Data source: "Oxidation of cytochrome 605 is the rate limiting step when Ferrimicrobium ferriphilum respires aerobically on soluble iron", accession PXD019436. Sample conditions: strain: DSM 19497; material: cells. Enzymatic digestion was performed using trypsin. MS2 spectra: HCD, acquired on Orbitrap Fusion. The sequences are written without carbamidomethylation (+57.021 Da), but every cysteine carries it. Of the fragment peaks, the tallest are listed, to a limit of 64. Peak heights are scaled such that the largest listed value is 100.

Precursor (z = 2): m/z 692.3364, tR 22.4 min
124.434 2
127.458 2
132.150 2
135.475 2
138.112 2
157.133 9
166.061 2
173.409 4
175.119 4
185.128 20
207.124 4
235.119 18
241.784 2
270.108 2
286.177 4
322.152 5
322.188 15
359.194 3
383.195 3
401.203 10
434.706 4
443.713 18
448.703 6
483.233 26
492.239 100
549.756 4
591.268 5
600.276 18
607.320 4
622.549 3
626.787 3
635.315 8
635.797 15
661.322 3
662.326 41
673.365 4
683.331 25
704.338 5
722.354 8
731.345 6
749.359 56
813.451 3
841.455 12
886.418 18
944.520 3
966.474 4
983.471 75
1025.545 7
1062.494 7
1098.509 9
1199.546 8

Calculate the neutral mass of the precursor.
The neutral mass is 1382.658 Da, from (m/z − 1.00728) × 2.

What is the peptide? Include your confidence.
LATDPHSPNEFR
Probability: 99%

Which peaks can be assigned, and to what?
175.119 = y1, 322.188 = y2, 662.326 = y5, 749.359 = y6, 886.418 = y7, 443.713 = y7++, 983.471 = y8, 492.239 = y8++, 549.756 = y9++, 1199.546 = y10, 600.276 = y10++, 635.797 = y11++, 185.128 = b2, 286.177 = b3, 401.203 = b4, 635.315 = b6, 722.354 = b7, 1062.494 = b10, 731.345 = y6-H2O, 434.706 = y7-H2O++, 483.233 = y8-H2O++, 591.268 = y10-H2O++, 626.787 = y11-H2O++, 383.195 = b4-H2O, 704.338 = b7-H2O, 157.133 = a2, 607.320 = a6, 683.331 = prec-H2O++, 207.124 = internal PH-CO, 235.119 = internal PH, 322.152 = internal PHS

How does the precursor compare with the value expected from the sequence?
Expected m/z 692.3362; deviation +0.3 ppm.

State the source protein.
Neutral endopeptidase (pepO, A0A0D8FS07), residues 610 to 621.